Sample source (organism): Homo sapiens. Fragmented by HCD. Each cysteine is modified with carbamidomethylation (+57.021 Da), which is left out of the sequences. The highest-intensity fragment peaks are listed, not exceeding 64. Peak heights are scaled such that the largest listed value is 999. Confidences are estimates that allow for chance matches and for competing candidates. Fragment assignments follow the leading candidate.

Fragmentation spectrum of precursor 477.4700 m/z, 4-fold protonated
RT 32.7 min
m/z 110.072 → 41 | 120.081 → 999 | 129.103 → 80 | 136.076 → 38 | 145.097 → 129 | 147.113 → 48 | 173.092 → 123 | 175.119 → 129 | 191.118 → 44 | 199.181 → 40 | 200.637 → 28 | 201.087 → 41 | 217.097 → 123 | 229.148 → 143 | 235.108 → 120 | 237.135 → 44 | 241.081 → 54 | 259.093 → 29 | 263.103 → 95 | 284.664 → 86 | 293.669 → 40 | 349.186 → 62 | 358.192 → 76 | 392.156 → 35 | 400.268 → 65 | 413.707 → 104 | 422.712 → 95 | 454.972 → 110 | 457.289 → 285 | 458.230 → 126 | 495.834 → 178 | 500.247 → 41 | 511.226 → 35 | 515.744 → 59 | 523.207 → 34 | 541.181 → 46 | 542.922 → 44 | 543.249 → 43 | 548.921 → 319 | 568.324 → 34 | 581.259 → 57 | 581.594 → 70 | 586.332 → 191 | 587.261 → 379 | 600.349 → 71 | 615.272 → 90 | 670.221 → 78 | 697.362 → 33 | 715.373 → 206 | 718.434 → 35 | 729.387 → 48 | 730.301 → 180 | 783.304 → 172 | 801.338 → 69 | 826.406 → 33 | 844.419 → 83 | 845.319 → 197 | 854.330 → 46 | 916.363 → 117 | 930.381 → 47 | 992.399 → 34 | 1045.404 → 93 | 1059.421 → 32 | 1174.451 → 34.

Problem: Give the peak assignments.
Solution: imm(F) = 120.081, AE-CO internal = 173.092, y1 = 175.119, y3++ = 200.637, AE internal = 201.087, y4++ = 229.148, a2 = 235.108, EE-H2O internal = 241.081, EE internal = 259.093, b2 = 263.103, y5-H2O++ = 284.664, y5++ = 293.669, y6-H2O++ = 349.186, y6++ = 358.192, y3 = 400.268, y7-H2O++ = 413.707, y7++ = 422.712, y4 = 457.289, y8++ = 458.230, DLRD internal = 500.247, y13+++ = 511.226, y9++ = 515.744, y14+++ = 548.921, y5-H2O = 568.324, y5 = 586.332, y15+++ = 587.261, y6-H2O = 697.362, y6 = 715.373, y7-H2O = 826.406, y7 = 844.419, b8 = 992.399

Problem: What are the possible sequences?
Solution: FDLRDDDDAEEEGPKR (highly likely, 90%)

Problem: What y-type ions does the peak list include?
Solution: y1, y3, y4, y5, y6, y7, y8, y9, y13, y14 and y15.

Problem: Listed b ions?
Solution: b2 and b8.

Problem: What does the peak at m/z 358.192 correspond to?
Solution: The m/z 358.192 peak is y6++, meaning the last 6 residues (EEGPKR), charge 2+.

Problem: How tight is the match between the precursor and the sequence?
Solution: From the calculated m/z, 477.4658, an error of +8.8 ppm follows.